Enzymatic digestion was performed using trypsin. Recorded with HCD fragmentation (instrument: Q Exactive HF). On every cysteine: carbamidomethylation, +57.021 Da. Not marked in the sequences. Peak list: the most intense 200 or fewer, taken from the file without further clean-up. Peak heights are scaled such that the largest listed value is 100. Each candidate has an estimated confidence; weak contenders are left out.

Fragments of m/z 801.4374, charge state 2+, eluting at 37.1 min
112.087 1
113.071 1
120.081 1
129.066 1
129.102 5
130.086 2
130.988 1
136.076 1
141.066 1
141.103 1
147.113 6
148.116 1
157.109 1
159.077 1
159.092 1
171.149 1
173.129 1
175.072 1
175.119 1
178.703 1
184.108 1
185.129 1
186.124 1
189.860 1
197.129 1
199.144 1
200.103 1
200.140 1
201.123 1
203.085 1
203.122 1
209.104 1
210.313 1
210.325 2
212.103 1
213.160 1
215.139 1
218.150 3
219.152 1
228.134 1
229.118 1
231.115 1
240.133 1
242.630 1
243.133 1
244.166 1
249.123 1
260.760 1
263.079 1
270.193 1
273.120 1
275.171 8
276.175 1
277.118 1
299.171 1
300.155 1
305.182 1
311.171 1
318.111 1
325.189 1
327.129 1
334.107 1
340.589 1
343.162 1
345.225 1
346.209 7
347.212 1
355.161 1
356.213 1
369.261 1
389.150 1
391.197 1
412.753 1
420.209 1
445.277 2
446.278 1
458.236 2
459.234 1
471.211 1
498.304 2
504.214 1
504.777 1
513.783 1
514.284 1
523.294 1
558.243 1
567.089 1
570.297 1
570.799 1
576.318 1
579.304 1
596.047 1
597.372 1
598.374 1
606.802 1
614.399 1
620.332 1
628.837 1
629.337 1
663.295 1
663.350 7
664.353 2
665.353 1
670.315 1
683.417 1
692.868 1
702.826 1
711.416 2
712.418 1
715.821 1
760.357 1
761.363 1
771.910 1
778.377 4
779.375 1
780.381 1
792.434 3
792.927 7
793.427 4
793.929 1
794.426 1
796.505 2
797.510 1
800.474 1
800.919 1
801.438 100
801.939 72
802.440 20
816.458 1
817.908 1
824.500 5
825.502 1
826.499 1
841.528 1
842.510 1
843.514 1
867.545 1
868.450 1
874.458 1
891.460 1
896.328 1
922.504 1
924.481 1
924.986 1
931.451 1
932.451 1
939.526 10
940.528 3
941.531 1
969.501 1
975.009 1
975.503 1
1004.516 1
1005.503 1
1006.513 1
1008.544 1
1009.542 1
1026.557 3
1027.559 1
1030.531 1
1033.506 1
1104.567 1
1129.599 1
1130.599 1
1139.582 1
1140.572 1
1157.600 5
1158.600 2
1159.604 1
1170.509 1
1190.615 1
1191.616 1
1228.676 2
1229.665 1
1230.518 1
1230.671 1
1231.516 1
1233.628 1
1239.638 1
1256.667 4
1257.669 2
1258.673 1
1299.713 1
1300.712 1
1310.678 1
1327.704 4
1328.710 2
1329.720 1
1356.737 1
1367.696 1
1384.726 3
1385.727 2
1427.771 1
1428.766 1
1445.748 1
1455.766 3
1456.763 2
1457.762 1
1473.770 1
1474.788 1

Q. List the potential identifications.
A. RLVEVNIN[+0.9840]SMVAGAK
P(correct): 0.99
Also possible: n/a

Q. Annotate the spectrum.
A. imm(R-NH3) at 112.087 | int(AG) at 129.066 | y_1-H2O at 129.102 | y_1-NH3 at 130.086 | y_1 at 147.113 | y_1 iso1 at 148.116 | int(AGA) at 200.103 | y_2-H2O at 200.140 | y_2-NH3 at 201.123 | int(MV-CO) at 203.122 | int(LV) at 213.160 | y_2 at 218.150 | y_2 iso1 at 219.152 | int(NI) at 228.134 | int(VE) at 229.118 | int(MV) at 231.115 | b_2 at 270.193 | y_3 at 275.171 | y_3 iso1 at 276.175 | int(VAGA) at 299.171 | int(N[+0.9840]SM) at 334.107 | int(EVN) at 343.162 | y_4 at 346.209 | y_4 iso1 at 347.212 | b_3 at 369.261 | b_7^2+ at 412.753 | y_5 at 445.277 | y_5 iso1 at 446.278 | b_4 at 498.304 | b_9-H2O^2+ at 504.777 | b_9^2+ at 513.783 | b_9^2+ iso1 at 514.284 | b_10-H2O^2+ at 570.297 | b_10-H2O^2+ iso1 at 570.799 | y_6 at 576.318 | b_10^2+ at 579.304 | b_5 at 597.372 | b_5 iso1 at 598.374 | b_11^2+ at 628.837 | b_11^2+ iso1 at 629.337 | y_7 at 663.350 | y_7 iso1 at 664.353 | y_7 iso2 at 665.353 | a_6 at 683.417 | b_13^2+ at 692.868 | b_6 at 711.416 | b_6 iso1 at 712.418 | y_8 at 778.377 | y_8 iso1 at 779.375 | y_8 iso2 at 780.381 | precursor-H2O^2+ at 792.434 | precursor-NH3^2+ at 792.927 | precursor-NH3^2+ iso1 at 793.427 | precursor-NH3^2+ iso2 at 793.929 | precursor-NH3^2+ iso3 at 794.426 | a_7 at 796.505 | a_7 iso1 at 797.510 | precursor^2+ at 801.438 | precursor^2+ iso1 at 801.939 | precursor^2+ iso2 at 802.440 | b_7 at 824.500 | b_7 iso1 at 825.502 | b_7 iso2 at 826.499 | y_9 at 891.460 | b_8-NH3 at 922.504 | b_8 at 939.526 | b_8 iso1 at 940.528 | b_8 iso2 at 941.531 | y_10 at 1005.503 | y_10 iso1 at 1006.513 | b_9-H2O at 1008.544 | b_9-H2O iso1 at 1009.542 | b_9 at 1026.557 | b_9 iso1 at 1027.559 | y_11 at 1104.567 | a_10 at 1129.599 | a_10 iso1 at 1130.599 | b_10-H2O at 1139.582 | b_10 at 1157.600 | b_10 iso1 at 1158.600 | b_10 iso2 at 1159.604 | a_11 at 1228.676 | b_11-NH3 at 1239.638 | b_11 at 1256.667 | b_11 iso1 at 1257.669 | b_11 iso2 at 1258.673 | a_12 at 1299.713 | a_12 iso1 at 1300.712 | b_12-NH3 at 1310.678 | b_12 at 1327.704 | b_12 iso1 at 1328.710 | b_12 iso2 at 1329.720 | a_13 at 1356.737 | b_13-NH3 at 1367.696 | b_13 at 1384.726 | b_13 iso1 at 1385.727 | a_14 at 1427.771 | a_14 iso1 at 1428.766 | b_14 at 1455.766 | b_14 iso1 at 1456.763 | b_14 iso2 at 1457.762

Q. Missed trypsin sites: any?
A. The enzyme failed to cut after R1, giving a count of 1.